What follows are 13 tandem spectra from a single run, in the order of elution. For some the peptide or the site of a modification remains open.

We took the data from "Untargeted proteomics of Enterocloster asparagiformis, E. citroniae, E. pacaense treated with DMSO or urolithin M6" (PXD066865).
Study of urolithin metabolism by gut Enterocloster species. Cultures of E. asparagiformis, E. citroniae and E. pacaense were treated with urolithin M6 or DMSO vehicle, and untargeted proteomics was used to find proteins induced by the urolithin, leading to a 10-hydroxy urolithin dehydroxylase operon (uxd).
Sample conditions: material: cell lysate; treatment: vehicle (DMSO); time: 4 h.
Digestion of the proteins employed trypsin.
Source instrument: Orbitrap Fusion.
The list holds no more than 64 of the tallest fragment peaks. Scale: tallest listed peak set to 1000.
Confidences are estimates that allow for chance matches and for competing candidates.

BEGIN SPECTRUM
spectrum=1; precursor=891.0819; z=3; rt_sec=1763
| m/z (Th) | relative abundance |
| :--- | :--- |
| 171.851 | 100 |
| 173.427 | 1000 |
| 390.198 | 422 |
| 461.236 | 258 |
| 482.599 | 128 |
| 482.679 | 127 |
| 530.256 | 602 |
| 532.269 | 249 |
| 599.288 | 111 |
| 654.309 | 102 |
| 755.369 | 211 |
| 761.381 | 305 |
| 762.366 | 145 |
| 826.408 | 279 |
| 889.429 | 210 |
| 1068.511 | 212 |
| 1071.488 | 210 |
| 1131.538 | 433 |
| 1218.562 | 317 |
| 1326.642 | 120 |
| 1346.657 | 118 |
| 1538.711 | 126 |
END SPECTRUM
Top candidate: KQSGEPGAAGGQQEQSGGQQTQAAGGEK (90%)
Theoretical neutral mass: 2670.2230 Da; Mass error: +0.3 ppm; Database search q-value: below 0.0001; Measured neutral mass: 2670.224 Da
Fragment assignments: [(390.20, "y4"), (461.24, "y5"), (532.27, "y6"), (761.38, "y8"), (889.43, "y9"), (1131.54, "y12"), (1218.56, "y13"), (1071.49, "y23^2"), (530.26, "b5"), (755.37, "b8"), (826.41, "b9"), (1068.51, "b12"), (654.31, "b14-H2O^2")]

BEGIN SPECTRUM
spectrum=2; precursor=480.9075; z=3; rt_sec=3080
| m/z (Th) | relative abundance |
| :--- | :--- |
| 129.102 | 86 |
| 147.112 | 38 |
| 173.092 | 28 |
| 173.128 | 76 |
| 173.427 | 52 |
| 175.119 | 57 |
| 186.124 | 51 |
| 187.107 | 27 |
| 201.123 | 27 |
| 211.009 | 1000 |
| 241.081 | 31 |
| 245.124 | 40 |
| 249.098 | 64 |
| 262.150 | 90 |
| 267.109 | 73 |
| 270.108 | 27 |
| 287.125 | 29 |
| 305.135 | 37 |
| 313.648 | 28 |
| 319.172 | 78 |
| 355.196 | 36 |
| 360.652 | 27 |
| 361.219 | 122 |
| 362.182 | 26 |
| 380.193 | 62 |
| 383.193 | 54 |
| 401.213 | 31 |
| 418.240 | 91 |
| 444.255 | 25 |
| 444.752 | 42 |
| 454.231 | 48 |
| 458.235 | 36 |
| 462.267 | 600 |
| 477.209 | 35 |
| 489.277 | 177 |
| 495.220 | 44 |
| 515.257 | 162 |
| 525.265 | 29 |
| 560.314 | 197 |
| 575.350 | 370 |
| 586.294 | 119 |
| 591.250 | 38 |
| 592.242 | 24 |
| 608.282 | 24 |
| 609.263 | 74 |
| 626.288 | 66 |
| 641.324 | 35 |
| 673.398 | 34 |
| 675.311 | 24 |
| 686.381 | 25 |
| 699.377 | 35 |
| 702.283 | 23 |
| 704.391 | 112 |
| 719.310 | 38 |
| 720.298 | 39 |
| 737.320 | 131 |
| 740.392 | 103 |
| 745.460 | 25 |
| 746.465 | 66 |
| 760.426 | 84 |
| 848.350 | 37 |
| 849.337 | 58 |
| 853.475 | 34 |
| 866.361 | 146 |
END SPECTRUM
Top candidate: EHIDNQEITVSR (99%)
Theoretical neutral mass: 1439.7005 Da; Mass error: +0.1 ppm; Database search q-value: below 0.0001; Measured neutral mass: 1439.701 Da
Fragment assignments: [(175.12, "y1"), (262.15, "y2"), (361.22, "y3"), (462.27, "y4"), (575.35, "y5"), (704.39, "y6"), (267.11, "b2"), (380.19, "b3"), (495.22, "b4"), (609.26, "b5"), (305.14, "b5^2"), (737.32, "b6"), (866.36, "b7"), (245.12, "y2-NH3"), (444.26, "y4-H2O"), (686.38, "y6-H2O"), (249.10, "b2-H2O"), (362.18, "b3-H2O"), (477.21, "b4-H2O"), (591.25, "b5-H2O"), (592.24, "b5-NH3"), (719.31, "b6-H2O"), (720.30, "b6-NH3"), (360.65, "b6-NH3^2"), (848.35, "b7-H2O"), (849.34, "b7-NH3"), (173.13, "int(TV-CO)"), (187.11, "int(VS)"), (201.12, "int(TV)")]

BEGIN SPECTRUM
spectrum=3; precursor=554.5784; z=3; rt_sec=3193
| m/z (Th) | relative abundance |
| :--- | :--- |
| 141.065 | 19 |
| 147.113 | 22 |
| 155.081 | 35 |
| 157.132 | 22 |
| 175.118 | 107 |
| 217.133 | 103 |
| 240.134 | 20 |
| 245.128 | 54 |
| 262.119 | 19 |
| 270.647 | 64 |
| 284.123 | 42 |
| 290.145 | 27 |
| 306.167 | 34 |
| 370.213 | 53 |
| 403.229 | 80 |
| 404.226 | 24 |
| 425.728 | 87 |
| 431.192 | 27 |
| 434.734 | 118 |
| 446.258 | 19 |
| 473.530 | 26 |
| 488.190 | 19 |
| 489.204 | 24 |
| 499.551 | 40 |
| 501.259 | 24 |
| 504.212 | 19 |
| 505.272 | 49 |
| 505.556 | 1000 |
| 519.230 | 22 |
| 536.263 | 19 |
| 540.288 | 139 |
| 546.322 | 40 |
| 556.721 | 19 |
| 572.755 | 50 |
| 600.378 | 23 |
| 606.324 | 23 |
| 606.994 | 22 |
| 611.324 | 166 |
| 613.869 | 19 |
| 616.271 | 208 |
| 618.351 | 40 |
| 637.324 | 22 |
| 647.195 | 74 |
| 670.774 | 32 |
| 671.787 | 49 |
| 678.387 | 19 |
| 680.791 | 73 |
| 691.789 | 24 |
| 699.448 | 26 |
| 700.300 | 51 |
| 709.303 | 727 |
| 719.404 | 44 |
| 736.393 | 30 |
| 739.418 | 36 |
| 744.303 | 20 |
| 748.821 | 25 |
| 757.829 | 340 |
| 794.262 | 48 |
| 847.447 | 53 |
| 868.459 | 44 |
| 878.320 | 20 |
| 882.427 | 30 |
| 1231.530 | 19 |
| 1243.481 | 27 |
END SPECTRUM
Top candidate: FPGESC[+58.0055]DEKAHIDR (90%)
Measured neutral mass: 1660.713 Da
Fragment assignments: [(175.12, "y1"), (290.15, "y2"), (403.23, "y3"), (540.29, "y4"), (270.65, "y4^2"), (611.32, "y5"), (306.17, "y5^2"), (739.42, "y6"), (370.21, "y6^2"), (868.46, "y7"), (434.73, "y7^2"), (572.76, "y9^2"), (1231.53, "y10"), (616.27, "y10^2"), (680.79, "y11^2"), (709.30, "y12^2"), (757.83, "y13^2"), (505.56, "y13^3"), (245.13, "b2"), (431.19, "b4"), (794.26, "b7"), (744.30, "b13^2"), (425.73, "y7-H2O^2"), (671.79, "y11-H2O^2"), (700.30, "y12-H2O^2"), (748.82, "y13-H2O^2"), (217.13, "a2"), (155.08, "int(PG)"), (284.12, "int(PGE)"), (647.20, "int(PGESC[+58.0055]D)")]
Looks chimeric with: FNQTITATGR (2+, m/z 554.79): b2 262.12, y4 404.23, y5 505.27, y6 618.35, y7 719.40

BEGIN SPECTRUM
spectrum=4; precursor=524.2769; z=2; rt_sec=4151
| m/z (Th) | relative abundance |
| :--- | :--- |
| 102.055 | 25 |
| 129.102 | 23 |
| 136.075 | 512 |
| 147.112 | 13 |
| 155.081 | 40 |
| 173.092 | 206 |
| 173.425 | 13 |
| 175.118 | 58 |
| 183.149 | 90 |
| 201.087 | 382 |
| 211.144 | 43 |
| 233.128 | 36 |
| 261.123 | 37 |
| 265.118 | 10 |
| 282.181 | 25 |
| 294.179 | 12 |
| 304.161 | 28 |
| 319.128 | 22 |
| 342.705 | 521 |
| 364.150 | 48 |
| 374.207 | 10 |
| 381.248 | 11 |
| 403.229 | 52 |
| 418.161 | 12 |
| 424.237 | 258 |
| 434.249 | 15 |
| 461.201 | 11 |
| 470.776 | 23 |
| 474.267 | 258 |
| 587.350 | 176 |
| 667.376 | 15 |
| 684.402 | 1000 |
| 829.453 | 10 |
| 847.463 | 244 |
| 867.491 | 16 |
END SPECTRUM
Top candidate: AEYPIAVER (99%)
Theoretical neutral mass: 1046.5397 Da; Mass error: -0.4 ppm; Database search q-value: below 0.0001; Measured neutral mass: 1046.539 Da
Fragment assignments: [(175.12, "y1"), (304.16, "y2"), (403.23, "y3"), (474.27, "y4"), (587.35, "y5"), (294.18, "y5^2"), (684.40, "y6"), (342.71, "y6^2"), (847.46, "y7"), (424.24, "y7^2"), (201.09, "b2"), (364.15, "b3"), (461.20, "b4"), (667.38, "y6-NH3"), (829.45, "y7-H2O"), (173.09, "a2"), (183.15, "int(PI-CO)"), (211.14, "int(PI)"), (233.13, "int(YP-CO)"), (261.12, "int(YP)"), (282.18, "int(PIA)"), (374.21, "int(YPI)"), (381.25, "int(PIAV)"), (102.06, "Imm-E"), (136.08, "Imm-Y")]

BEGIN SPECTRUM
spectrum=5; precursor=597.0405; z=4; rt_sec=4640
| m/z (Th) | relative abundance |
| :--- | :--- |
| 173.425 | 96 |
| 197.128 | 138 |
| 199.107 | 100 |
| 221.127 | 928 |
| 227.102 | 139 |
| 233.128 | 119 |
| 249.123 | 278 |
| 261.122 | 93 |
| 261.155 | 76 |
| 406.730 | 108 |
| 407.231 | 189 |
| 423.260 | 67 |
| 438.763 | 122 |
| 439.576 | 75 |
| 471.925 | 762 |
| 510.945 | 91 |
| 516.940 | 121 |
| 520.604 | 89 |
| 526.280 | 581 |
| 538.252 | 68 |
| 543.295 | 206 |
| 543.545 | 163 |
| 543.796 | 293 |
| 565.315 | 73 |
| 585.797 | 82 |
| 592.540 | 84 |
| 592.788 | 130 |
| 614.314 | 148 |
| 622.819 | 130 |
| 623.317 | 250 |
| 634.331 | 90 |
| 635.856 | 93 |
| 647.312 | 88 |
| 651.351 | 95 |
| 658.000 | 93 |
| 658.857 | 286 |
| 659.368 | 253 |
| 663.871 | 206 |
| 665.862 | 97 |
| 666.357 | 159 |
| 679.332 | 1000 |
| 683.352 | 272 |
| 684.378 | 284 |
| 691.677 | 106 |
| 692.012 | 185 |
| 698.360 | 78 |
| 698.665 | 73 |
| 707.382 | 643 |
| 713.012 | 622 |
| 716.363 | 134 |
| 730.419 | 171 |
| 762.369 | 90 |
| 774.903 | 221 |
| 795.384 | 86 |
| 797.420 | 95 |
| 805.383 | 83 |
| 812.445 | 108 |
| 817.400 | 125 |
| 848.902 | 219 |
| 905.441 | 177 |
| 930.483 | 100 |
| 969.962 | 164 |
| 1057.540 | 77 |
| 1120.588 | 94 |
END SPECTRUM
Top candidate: TFTPEISEDKRTEM[Oxidation]VTGWNK (90%)
Theoretical neutral mass: 2384.1318 Da; Mass error: +0.4 ppm; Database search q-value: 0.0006; Measured neutral mass: 2384.133 Da
Fragment assignments: [(261.16, "y2"), (683.35, "y11^2"), (805.38, "y13^2"), (848.90, "y14^2"), (679.33, "y17^3"), (713.01, "y18^3"), (249.12, "b2"), (969.96, "b17^2"), (651.35, "y11-CH4SO^2"), (221.13, "a2"), (592.54, "prec-H2O^4"), (592.79, "prec-NH3^4")]

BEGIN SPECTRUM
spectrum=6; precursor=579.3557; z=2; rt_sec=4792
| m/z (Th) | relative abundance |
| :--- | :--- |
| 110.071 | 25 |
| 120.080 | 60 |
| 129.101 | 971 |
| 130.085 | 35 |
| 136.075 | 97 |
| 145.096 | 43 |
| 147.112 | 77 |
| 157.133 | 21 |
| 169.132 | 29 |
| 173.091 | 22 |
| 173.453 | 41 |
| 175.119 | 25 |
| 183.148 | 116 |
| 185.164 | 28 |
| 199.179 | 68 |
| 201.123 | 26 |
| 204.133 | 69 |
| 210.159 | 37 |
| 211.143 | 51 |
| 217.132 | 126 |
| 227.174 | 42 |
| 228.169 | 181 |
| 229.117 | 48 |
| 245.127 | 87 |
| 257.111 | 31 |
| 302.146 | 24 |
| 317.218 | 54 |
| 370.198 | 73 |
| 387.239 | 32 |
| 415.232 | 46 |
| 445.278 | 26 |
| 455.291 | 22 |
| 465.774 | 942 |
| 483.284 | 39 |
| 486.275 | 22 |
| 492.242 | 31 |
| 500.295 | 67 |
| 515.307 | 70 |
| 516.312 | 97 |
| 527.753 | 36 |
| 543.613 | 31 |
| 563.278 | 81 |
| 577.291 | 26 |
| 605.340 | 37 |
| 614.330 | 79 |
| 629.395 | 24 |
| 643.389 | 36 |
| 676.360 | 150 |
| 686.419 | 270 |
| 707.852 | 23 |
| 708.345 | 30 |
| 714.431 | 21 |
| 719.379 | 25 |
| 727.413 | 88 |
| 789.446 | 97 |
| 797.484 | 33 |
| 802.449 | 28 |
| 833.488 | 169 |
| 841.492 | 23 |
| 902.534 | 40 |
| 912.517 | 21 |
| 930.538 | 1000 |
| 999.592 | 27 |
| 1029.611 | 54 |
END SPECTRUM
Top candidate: KVPFGIAQIGK (99%)
Theoretical neutral mass: 1156.6968 Da; Mass error: +0.0 ppm; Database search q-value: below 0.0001; Measured neutral mass: 1156.697 Da
Fragment assignments: [(147.11, "y1"), (204.13, "y2"), (317.22, "y3"), (445.28, "y4"), (516.31, "y5"), (629.40, "y6"), (686.42, "y7"), (833.49, "y8"), (930.54, "y9"), (465.77, "y9^2"), (1029.61, "y10"), (515.31, "y10^2"), (228.17, "b2"), (841.49, "b8"), (129.10, "y1-H2O"), (130.09, "y1-NH3"), (210.16, "b2-H2O"), (211.14, "b2-NH3"), (217.13, "int(PF-CO)"), (245.13, "int(PF)"), (415.23, "int(PFGI)"), (614.33, "int(PFGIAQ)"), (120.08, "Imm-F")]

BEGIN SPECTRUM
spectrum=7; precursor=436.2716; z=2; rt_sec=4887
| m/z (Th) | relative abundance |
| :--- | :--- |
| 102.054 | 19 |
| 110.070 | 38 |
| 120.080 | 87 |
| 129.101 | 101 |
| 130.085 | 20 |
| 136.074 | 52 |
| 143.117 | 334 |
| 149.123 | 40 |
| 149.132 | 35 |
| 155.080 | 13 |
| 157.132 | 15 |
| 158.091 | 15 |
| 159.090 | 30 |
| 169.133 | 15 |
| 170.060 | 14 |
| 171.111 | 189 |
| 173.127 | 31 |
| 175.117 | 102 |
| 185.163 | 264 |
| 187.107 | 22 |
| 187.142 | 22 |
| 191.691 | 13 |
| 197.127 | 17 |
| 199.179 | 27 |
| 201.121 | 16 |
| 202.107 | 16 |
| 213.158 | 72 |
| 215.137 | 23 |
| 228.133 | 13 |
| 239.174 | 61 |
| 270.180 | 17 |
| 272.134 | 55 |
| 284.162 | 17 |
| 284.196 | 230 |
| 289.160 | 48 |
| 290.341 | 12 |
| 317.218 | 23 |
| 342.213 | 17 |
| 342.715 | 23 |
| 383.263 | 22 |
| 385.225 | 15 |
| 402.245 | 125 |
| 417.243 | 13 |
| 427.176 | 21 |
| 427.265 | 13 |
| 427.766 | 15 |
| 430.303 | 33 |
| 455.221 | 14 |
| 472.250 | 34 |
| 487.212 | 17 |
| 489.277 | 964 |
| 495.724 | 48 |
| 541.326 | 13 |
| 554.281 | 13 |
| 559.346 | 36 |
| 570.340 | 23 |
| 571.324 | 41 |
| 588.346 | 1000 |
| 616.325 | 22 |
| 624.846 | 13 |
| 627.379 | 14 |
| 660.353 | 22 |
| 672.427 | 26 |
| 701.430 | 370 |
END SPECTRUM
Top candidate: GLIVSLNR (99%)
Theoretical neutral mass: 870.5287 Da; Mass error: -0.1 ppm; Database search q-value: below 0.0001; Measured neutral mass: 870.529 Da
Fragment assignments: [(175.12, "y1"), (289.16, "y2"), (402.25, "y3"), (489.28, "y4"), (588.35, "y5"), (701.43, "y6"), (171.11, "b2"), (284.20, "b3"), (383.26, "b4"), (158.09, "y1-NH3"), (272.13, "y2-NH3"), (472.25, "y4-NH3"), (570.34, "y5-H2O"), (571.32, "y5-NH3"), (342.21, "y6-H2O^2"), (143.12, "a2"), (427.27, "prec-H2O^2"), (173.13, "int(SL-CO)"), (185.16, "int(IV-CO)"), (187.11, "int(VS)"), (201.12, "int(SL)"), (213.16, "int(IV)"), (228.13, "int(LN)")]

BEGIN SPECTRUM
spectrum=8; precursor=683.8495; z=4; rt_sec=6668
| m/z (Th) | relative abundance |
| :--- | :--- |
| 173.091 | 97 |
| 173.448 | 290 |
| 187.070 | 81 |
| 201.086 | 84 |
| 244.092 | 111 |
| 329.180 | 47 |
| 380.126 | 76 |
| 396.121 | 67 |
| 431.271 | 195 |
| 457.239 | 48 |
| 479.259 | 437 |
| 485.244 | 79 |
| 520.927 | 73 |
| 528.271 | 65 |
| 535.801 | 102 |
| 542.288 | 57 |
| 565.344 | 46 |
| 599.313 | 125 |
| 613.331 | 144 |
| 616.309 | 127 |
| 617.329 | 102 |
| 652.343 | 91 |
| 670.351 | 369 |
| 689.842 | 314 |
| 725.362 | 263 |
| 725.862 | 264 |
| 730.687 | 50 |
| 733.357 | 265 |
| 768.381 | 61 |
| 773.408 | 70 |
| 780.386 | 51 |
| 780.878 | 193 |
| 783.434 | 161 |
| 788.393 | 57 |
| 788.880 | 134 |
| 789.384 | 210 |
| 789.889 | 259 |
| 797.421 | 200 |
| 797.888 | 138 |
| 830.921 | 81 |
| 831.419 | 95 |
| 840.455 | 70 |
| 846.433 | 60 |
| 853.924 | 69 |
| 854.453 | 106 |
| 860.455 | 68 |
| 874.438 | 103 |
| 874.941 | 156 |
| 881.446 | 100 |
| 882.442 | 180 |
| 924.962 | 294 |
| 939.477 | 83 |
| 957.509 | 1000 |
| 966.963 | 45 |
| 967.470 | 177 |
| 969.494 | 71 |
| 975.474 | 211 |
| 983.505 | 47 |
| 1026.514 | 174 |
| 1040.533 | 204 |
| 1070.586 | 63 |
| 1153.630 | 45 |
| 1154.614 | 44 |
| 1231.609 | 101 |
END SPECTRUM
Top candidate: KAADAAAAIGEGLQSFC[+58.0055]IPGSVADQRK (90%)
Measured neutral mass: 2731.369 Da
Fragment assignments: [(431.27, "y3"), (617.33, "y5"), (860.46, "y8"), (957.51, "y9"), (479.26, "y9^2"), (1070.59, "y10"), (535.80, "y10^2"), (1231.61, "y11"), (616.31, "y11^2"), (689.84, "y12^2"), (733.36, "y13^2"), (853.92, "y15^2"), (882.44, "y16^2"), (975.47, "y18^2"), (457.24, "b5"), (528.27, "b6"), (599.31, "b7"), (670.35, "b8"), (783.43, "b9"), (840.46, "b10"), (969.49, "b11"), (1026.51, "b12"), (788.88, "y14-NH3^2"), (966.96, "y18-NH3^2"), (652.34, "b8-H2O"), (187.07, "int(AD)"), (244.09, "int(DQ)"), (329.18, "int(LQS)"), (396.12, "int(SFC[+58.0055])"), (789.38, "y14-NH3^2 isotope"), (789.89, "y14-NH3^2 2nd isotope")]

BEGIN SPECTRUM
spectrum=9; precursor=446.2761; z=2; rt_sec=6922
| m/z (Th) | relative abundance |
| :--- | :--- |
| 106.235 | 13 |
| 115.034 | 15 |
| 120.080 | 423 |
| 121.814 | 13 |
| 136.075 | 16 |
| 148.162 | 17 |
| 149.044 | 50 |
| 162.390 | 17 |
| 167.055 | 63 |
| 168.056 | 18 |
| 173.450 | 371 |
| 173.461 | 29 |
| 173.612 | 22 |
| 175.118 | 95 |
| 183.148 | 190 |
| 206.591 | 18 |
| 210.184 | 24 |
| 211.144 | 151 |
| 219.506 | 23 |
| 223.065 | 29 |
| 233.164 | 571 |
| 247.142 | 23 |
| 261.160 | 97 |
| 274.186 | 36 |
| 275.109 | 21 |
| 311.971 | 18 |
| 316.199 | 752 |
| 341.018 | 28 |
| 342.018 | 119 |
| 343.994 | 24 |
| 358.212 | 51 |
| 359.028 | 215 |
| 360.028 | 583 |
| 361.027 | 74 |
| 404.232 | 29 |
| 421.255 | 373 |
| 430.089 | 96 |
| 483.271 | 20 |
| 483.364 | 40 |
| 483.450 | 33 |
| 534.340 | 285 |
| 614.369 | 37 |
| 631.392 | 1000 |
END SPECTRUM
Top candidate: FLPLFVR (99%)
Theoretical neutral mass: 890.5378 Da; Mass error: -0.2 ppm; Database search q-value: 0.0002; Measured neutral mass: 890.538 Da
Fragment assignments: [(175.12, "y1"), (274.19, "y2"), (421.26, "y3"), (534.34, "y4"), (631.39, "y5"), (316.20, "y5^2"), (261.16, "b2"), (358.21, "b3"), (404.23, "y3-NH3"), (614.37, "y5-NH3"), (233.16, "a2"), (183.15, "int(LP-CO)"), (211.14, "int(LP)"), (247.14, "int(FV)"), (120.08, "Imm-F")]

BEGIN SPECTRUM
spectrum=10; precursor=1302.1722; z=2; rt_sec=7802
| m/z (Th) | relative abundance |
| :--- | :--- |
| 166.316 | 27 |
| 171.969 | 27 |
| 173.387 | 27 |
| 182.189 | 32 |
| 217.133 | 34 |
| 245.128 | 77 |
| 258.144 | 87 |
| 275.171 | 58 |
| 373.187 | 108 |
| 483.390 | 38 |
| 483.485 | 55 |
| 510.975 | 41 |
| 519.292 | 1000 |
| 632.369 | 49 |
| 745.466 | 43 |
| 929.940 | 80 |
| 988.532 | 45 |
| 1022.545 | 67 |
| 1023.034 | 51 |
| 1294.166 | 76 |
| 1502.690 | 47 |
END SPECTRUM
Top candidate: MILSDTVEQREEALNELIPFQK (90%)
Theoretical neutral mass: 2602.3313 Da; Mass error: -0.5 ppm; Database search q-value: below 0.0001; Measured neutral mass: 2602.330 Da
Fragment assignments: [(275.17, "y2"), (519.29, "y4"), (632.37, "y5"), (745.47, "y6"), (988.53, "y8"), (1022.55, "y17^2"), (245.13, "b2"), (1502.69, "b13"), (929.94, "b16^2"), (258.14, "y2-NH3"), (217.13, "a2"), (373.19, "int(PFQ)")]

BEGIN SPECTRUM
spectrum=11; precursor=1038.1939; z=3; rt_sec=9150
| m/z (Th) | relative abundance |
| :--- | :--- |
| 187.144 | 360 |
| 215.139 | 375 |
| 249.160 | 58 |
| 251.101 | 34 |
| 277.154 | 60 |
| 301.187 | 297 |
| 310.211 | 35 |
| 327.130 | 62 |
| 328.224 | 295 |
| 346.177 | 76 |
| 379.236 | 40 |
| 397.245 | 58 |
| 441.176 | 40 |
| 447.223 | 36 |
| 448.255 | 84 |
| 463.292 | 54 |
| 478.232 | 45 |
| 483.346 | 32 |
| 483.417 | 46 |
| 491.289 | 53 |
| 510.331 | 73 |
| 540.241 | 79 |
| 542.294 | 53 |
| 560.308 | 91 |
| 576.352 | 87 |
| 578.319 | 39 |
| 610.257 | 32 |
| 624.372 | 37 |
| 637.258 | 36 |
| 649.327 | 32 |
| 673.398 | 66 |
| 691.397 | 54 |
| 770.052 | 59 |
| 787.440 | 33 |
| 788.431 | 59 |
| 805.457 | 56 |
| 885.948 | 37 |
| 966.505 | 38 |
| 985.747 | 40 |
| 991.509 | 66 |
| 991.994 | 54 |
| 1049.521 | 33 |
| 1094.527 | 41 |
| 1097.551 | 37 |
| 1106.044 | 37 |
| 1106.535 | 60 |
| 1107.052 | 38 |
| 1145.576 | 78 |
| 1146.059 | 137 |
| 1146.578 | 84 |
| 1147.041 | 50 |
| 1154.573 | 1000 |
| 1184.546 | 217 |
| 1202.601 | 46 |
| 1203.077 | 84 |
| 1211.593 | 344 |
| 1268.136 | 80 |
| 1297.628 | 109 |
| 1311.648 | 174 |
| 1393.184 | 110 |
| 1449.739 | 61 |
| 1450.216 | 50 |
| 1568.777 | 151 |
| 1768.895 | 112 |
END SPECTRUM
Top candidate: TILYSLNPNDNVSIGTIIGC[+58.0055]FQDKFPGK (90%)
Measured neutral mass: 3111.560 Da
Fragment assignments: [(301.19, "y3"), (448.26, "y4"), (576.35, "y5"), (966.51, "y8"), (1184.55, "y10"), (1297.63, "y11"), (649.33, "y11^2"), (1568.78, "y14"), (1768.90, "y16"), (991.51, "y18^2"), (1106.04, "y20^2"), (1154.57, "y21^2"), (1211.59, "y22^2"), (1268.14, "y23^2"), (1311.65, "y24^2"), (1393.18, "y25^2"), (1449.74, "y26^2"), (215.14, "b2"), (328.22, "b3"), (491.29, "b4"), (578.32, "b5"), (691.40, "b6"), (805.46, "b7"), (1145.58, "y21-H2O^2"), (1146.06, "y21-NH3^2"), (1202.60, "y22-H2O^2"), (1203.08, "y22-NH3^2"), (310.21, "b3-H2O"), (560.31, "b5-H2O"), (673.40, "b6-H2O"), (787.44, "b7-H2O"), (788.43, "b7-NH3"), (187.14, "a2"), (463.29, "a4"), (249.16, "int(LY-CO)"), (277.15, "int(LY)"), (327.13, "int(PND)"), (441.18, "int(NPND)"), (478.23, "int(YSLN)"), (540.24, "int(PNDNV)")]

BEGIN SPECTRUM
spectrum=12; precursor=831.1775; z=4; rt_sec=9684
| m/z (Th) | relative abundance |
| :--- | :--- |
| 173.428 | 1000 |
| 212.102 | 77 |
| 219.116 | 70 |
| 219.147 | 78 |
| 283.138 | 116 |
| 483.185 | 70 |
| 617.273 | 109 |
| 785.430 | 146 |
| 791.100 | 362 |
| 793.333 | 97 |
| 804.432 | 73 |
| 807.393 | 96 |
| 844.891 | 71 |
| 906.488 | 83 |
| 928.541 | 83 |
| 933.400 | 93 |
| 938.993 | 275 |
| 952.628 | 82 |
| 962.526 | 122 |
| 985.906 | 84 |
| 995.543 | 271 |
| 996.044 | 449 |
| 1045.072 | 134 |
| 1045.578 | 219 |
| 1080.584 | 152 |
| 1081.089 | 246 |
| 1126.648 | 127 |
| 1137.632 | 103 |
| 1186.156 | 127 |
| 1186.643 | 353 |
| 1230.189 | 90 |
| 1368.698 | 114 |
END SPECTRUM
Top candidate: M[Oxidation]VGSSDSIASPNAVLNTIVAEAFKEAADKLEK (60%)
Measured neutral mass: 3320.681 Da
Fragment assignments: [(938.99, "y17^2"), (995.54, "y18^2"), (1045.07, "y19^2"), (1080.58, "y20^2"), (1137.63, "y21^2"), (1186.16, "y22^2"), (791.10, "y22^3"), (793.33, "b8"), (933.40, "b10-H2O"), (219.12, "a2"), (283.14, "int(PNA)"), (996.04, "y18^2 isotope"), (1045.58, "y19^2 isotope"), (1081.09, "y20^2 isotope")]

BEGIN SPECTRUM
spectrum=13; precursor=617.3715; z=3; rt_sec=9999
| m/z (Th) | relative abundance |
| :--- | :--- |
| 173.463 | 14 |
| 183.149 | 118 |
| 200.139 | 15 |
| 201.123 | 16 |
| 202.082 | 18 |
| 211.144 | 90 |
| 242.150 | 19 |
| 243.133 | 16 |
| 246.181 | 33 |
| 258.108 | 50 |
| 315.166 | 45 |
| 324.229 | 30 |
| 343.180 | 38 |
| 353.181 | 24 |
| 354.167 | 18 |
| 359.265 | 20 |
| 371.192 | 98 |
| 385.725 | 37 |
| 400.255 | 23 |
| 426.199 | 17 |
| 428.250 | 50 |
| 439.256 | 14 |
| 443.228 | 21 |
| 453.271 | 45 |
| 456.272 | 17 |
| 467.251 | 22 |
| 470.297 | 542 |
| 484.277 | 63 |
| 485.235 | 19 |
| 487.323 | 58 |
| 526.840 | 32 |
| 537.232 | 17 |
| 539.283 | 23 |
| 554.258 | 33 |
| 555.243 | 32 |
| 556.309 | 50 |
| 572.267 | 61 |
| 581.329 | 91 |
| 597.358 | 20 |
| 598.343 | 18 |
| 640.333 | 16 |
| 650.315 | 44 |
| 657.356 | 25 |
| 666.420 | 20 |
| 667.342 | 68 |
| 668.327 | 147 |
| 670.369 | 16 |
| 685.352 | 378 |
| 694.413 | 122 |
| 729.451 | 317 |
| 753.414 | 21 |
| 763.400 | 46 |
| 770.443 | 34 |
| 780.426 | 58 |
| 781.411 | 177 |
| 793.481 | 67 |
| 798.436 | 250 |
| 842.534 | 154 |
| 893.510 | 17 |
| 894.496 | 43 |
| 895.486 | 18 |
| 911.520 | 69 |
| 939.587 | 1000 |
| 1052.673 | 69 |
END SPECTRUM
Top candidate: ISNIQEILPLLEQIVK (99%)
Theoretical neutral mass: 1849.0925 Da; Mass error: +0.1 ppm; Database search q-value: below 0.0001; Measured neutral mass: 1849.093 Da
Fragment assignments: [(246.18, "y2"), (359.27, "y3"), (487.32, "y4"), (729.45, "y6"), (842.53, "y7"), (939.59, "y8"), (470.30, "y8^2"), (1052.67, "y9"), (526.84, "y9^2"), (201.12, "b2"), (315.17, "b3"), (428.25, "b4"), (556.31, "b5"), (685.35, "b6"), (798.44, "b7"), (911.52, "b8"), (539.28, "b5-NH3"), (667.34, "b6-H2O"), (668.33, "b6-NH3"), (780.43, "b7-H2O"), (781.41, "b7-NH3"), (893.51, "b8-H2O"), (894.50, "b8-NH3"), (400.26, "a4"), (657.36, "a6"), (770.44, "a7"), (183.15, "int(LP-CO)"), (202.08, "int(SN)"), (211.14, "int(LP)"), (242.15, "int(IQ)"), (243.13, "int(EI)"), (258.11, "int(QE)"), (324.23, "int(ILP)"), (353.18, "int(IQE-H2O)"), (371.19, "int(IQE)"), (443.23, "int(SNIQ)"), (453.27, "int(EILP)"), (484.28, "int(IQEI)"), (485.24, "int(NIQE)"), (581.33, "int(PLLEQ)"), (694.41, "int(PLLEQI)")]